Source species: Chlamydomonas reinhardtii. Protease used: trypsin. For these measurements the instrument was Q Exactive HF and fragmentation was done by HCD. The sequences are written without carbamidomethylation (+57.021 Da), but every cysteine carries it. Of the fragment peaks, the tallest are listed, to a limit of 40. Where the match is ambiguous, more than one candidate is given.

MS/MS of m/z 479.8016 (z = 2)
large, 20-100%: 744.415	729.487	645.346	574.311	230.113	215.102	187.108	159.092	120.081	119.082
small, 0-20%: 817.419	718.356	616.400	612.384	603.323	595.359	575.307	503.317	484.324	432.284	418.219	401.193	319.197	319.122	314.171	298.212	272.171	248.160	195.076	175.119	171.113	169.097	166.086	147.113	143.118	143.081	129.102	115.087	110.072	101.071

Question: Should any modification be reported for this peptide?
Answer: No, none.

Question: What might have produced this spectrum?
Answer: TQLLALATK
Confidence: confident

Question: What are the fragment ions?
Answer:
  101.071 imm(Q)
  129.102 y1-H2O
  147.113 y1
  230.113 b2
  248.160 y2
  319.197 y3
  432.284 y4
  503.317 y5
  616.400 y6
  729.487 y7
Likely interfering peptide: DVVAGVWGR, charge 2, m/z 479.76; its peaks: y1 175.119, b2 215.102, b3 314.171, y3 418.219, y5 574.311, y6 645.346, y7 744.415